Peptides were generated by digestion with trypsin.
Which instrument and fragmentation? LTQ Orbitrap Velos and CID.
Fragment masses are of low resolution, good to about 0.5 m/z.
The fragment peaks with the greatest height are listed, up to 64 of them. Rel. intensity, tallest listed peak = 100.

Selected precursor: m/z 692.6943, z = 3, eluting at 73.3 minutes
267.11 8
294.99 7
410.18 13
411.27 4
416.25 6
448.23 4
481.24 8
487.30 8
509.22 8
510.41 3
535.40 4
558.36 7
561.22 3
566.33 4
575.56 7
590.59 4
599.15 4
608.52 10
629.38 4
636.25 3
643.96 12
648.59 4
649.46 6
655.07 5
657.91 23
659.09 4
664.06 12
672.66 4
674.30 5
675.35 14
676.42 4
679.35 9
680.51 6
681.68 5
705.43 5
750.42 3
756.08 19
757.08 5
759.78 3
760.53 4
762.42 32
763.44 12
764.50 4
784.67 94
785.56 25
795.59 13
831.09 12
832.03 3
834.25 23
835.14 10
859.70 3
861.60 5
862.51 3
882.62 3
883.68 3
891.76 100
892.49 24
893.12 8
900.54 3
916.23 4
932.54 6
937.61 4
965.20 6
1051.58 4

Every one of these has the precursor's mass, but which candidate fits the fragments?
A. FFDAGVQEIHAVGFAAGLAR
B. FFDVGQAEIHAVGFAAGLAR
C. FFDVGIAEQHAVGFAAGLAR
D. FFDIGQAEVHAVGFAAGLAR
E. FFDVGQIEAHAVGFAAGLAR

Choice C, FFDVGIAEQHAVGFAAGLAR.

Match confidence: confident, 99%
Fragment matches: [(891.76, "y18++"), (784.67, "y16++"), (762.42, "y8"), (834.25, "y17++"), (657.91, "b12++"), (756.08, "y15++"), (410.18, "b3"), (795.59, "b15++"), (763.44, "y8 isotope"), (831.09, "b16++"), (664.06, "y13++"), (643.96, "y19+++"), (608.52, "b11++"), (679.35, "b6"), (487.30, "y5"), (267.11, "a2"), (509.22, "b4"), (558.36, "y6"), (965.20, "y19++"), (416.25, "y4"), (932.54, "y10"), (705.43, "y7"), (411.27, "b3 isotope"), (566.33, "b5"), (535.40, "y11++"), (750.42, "b7"), (510.41, "b4 isotope")]